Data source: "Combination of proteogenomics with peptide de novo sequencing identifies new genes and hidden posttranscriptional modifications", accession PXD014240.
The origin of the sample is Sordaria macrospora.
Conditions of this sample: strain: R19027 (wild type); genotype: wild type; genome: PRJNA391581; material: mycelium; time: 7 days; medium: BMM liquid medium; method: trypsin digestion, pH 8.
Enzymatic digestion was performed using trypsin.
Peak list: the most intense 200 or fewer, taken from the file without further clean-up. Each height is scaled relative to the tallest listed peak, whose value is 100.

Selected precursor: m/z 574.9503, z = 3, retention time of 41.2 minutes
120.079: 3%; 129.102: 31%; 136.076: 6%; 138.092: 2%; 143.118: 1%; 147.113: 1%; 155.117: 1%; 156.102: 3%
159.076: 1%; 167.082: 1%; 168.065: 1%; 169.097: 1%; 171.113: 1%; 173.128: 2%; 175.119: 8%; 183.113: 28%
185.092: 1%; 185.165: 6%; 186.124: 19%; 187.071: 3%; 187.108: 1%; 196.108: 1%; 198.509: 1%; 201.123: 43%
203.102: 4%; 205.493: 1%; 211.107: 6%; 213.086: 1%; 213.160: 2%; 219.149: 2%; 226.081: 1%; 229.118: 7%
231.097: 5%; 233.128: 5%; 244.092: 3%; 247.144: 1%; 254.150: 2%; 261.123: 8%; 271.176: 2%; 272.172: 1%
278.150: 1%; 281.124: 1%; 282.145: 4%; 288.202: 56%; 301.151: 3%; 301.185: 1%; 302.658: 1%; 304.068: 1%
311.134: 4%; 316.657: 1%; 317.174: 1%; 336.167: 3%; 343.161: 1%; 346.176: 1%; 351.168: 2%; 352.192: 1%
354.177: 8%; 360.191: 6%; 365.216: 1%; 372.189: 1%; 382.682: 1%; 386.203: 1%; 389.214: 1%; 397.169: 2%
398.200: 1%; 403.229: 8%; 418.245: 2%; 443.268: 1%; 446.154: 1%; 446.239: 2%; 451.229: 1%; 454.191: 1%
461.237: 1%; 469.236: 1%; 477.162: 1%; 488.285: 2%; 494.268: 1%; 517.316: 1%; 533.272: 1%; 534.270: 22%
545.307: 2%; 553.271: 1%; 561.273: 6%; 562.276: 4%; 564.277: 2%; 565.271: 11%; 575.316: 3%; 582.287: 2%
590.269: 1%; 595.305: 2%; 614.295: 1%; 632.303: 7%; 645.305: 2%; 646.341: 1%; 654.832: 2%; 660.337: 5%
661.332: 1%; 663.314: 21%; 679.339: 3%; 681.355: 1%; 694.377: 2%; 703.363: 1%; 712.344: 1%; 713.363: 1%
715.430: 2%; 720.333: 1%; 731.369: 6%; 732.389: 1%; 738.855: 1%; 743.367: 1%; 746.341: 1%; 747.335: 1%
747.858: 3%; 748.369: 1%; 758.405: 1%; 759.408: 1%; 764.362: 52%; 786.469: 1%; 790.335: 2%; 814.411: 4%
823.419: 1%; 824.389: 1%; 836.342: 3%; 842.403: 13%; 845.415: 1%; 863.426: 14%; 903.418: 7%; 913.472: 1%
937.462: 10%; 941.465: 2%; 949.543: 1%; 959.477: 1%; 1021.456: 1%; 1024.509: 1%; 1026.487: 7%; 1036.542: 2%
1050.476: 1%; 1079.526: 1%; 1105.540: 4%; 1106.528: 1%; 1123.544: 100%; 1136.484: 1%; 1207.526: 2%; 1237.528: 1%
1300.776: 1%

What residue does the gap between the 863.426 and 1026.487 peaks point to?
The match is tyrosine (Y): gap 163.061, residue mass 163.063.

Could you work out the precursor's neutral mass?
1721.829 Da, found by subtracting 1.00728 from the m/z and multiplying the difference by 3.

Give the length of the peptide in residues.
Number of residues: 15.

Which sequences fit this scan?
EVADGKPYVTEMDLR
Posterior probability: 99%

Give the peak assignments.
175.119: y1; 288.202: y2; 403.229: y3; 534.270: y4; 663.314: y5; 764.362: y6; 382.682: y6++; 863.426: y7; 1026.487: y8; 1123.544: y9; 654.832: y11++; 712.344: y12++; 747.858: y13++; 229.118: b2; 959.477: b9; 271.176: y2-NH3; 386.203: y3-NH3; 645.305: y5-H2O; 746.341: y6-H2O; 747.335: y6-NH3; 845.415: y7-H2O; 1105.540: y9-H2O; 1106.528: y9-NH3; 553.271: y9-H2O++; 738.855: y13-H2O++; 211.107: b2-H2O; 282.145: b3-H2O; 397.169: b4-H2O; 454.191: b5-H2O; 582.287: b6-H2O; 679.339: b7-H2O; 842.403: b8-H2O; 941.465: b9-H2O; 201.123: a2; 143.118: int VA-CO; 159.076: int AD-CO; 171.113: int VA; 186.124: int GK; 187.071: int AD; 203.102: int TE-CO; 213.086: int TE-H2O; 231.097: int TE; 233.128: int PY-CO; 244.092: int ADG; 261.123: int PY; 301.151: int DGK; 343.161: int VADG; 360.191: int PYV; 372.189: int ADGK; 398.200: int DGKP; 446.239: int GKPY; 461.237: int PYVT; 477.162: int TEMD; 488.285: int KPYV; 136.076: immonium Y

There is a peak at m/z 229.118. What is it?
m/z 229.118 = b2; the first 2 residues (EV), charge 1+.

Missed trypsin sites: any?
It has none.

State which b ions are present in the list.
b2 and b9.

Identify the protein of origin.
Alpha-actinin (SMACR_02191, A0A8S8ZRK7), residues 933 to 947.